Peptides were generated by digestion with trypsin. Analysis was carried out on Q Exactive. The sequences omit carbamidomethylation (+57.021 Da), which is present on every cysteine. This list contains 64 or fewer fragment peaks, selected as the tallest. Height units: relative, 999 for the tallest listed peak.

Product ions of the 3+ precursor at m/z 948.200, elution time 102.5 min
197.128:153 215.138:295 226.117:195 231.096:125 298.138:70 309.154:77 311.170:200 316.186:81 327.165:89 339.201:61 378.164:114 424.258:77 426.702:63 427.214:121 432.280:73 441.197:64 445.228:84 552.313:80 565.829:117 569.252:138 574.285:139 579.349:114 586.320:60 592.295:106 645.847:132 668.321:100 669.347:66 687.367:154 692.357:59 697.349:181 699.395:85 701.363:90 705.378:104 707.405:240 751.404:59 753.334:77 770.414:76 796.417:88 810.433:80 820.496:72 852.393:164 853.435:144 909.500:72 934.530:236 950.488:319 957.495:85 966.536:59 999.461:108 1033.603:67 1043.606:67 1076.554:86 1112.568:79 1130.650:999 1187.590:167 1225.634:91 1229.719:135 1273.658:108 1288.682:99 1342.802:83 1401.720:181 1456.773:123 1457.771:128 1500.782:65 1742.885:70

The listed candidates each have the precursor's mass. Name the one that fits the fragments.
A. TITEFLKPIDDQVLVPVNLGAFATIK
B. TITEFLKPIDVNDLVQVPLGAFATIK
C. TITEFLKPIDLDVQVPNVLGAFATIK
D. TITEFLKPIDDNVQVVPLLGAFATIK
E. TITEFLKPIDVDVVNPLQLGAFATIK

A fits best. Series b and y, matched ions: 20 for A, 10 for B, 14 for C, 11 for D and 10 for E.

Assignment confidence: 99%
Fragment annotation: 197.128 b2-H2O | 215.138 b2 | 231.096 int(TE) | 311.170 int(PVN) | 316.186 b3 | 378.164 int(TEF) | 427.214 b4-H2O | 432.280 y4 | 441.197 int(PIDD) | 445.228 b4 | 552.313 int(PVNLGA) | 565.829 y11^2+ | 569.252 int(PIDDQ) | 574.285 b5-H2O | 579.349 y5 | 592.295 b5 | 668.321 int(PIDDQV) | 687.367 b6-H2O | 692.357 b12-H2O^2+ | 701.363 b12^2+ | 705.378 b6 | 707.405 y7 | 820.496 y8 | 934.530 y9 | 1033.603 y10 | 1043.606 b9 | 1130.650 y11 | 1229.719 y12 | 1273.658 b11 | 1342.802 y13 | 1401.720 b12 | 1500.782 b13
Likely interfering peptide: HGFPGDAAVFLLPVPTQPEAPGMPAPQIPFTTEISR, 4+, precursor 947.24. Ions: 852.393 b9 | 853.435 y7 | 950.488 y8 | 999.461 b10 | 1225.634 b12 | 1288.682 y11 | 1456.773 y13